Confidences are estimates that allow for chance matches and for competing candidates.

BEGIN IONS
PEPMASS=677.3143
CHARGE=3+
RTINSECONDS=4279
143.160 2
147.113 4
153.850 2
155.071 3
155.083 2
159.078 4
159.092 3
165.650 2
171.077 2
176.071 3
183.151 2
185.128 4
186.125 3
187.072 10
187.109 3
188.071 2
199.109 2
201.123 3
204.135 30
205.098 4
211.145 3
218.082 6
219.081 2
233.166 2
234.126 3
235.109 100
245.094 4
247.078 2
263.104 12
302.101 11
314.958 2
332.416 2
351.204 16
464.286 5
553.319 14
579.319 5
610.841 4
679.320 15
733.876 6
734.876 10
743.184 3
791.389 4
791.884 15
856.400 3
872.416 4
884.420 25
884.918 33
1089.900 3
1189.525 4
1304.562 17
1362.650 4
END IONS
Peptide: N(+0.98)FGEDMDDERLKDLFGK
How sure: very strong, 98%
Mass error: +5.5 ppm; Explained intensity: 70%; Neutral mass: 2028.921 Da; Residues whose order the peaks leave open: N1-F2, G3-E4, M6-D7, E9-K12
Fragment assignments: 147.11: y1 | 159.08: internal GE-CO | 186.13: y2-H2O | 187.07: internal GE | 187.11: y2-NH3 | 204.14: y2 | 205.10: internal FG | 219.08: internal DM-CO | 235.11: a2 | 245.09: b2-H2O | 247.08: internal DM | 263.10: b2 | 302.10: internal GED | 351.20: y3 | 464.29: y4 | 553.32: y9^2 | 579.32: y5 | 610.84: y10^2 | 733.88: y12^2 | 791.39: y13^2 | 884.42: y15^2 | 884.92: y15^2 13C

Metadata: Taxon: Homo sapiens. Sample conditions: material: cultured colon cancer cells; method: Q Exactive LC-MS/MS. Digested with trypsin. Fragmentation = HCD.